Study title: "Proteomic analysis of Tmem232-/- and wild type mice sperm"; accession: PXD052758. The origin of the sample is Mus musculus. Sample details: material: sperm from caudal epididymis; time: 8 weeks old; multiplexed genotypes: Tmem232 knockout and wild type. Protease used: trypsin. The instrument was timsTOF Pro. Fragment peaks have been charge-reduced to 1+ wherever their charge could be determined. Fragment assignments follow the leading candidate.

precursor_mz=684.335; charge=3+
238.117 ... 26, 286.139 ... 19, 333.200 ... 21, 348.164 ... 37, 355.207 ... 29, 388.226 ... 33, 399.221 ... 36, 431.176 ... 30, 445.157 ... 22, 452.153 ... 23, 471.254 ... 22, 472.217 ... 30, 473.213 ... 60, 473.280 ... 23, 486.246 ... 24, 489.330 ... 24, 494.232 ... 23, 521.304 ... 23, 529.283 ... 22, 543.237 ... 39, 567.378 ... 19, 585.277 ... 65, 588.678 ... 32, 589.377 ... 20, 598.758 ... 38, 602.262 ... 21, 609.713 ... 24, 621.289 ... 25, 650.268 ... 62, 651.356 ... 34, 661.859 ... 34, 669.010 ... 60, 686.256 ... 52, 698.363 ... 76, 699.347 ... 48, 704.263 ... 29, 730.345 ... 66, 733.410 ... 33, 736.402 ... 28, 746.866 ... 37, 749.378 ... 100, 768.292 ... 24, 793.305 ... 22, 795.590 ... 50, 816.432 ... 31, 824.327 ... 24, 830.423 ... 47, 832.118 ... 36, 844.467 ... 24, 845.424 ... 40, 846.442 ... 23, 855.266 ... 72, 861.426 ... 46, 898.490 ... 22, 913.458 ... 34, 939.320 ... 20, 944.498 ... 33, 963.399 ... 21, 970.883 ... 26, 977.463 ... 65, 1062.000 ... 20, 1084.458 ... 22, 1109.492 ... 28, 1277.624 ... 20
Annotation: nothing assigned
Candidate peptides: unknown
Measured neutral mass: 2049.983 Da